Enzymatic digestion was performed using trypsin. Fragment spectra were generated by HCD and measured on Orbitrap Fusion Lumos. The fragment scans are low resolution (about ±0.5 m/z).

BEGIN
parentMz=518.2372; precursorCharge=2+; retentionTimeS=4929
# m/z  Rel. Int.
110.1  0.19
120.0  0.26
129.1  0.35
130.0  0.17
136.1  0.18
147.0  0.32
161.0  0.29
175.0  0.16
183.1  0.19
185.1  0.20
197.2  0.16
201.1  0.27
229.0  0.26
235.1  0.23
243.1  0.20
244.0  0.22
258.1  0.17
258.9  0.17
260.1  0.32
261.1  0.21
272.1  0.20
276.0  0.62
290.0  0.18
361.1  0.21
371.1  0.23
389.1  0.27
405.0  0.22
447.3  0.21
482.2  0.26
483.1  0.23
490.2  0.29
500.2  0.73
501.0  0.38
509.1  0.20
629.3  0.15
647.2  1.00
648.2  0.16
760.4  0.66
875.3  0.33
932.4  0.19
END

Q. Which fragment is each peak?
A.
y1-H2O+: 129.1
y1+: 147.0
y2-NH3+ or b2-H2O+: 243.1
b2-NH3+: 244.0
y2+: 260.1
b2+: 261.1
a3+: 361.1
b3-H2O+: 371.1
b3+ or y3+: 389.1
a4+: 490.2
b4-H2O+ or y4-H2O+: 500.2
precursor-H2O++: 509.1
y5+ or b5+: 647.2

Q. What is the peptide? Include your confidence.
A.
  MEQEEELK, confident, 99%

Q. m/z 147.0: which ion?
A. For m/z 147.0, the assignment is y1+: the last residue (K), charge 1+.

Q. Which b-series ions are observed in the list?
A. b2.

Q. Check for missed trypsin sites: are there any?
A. No, none.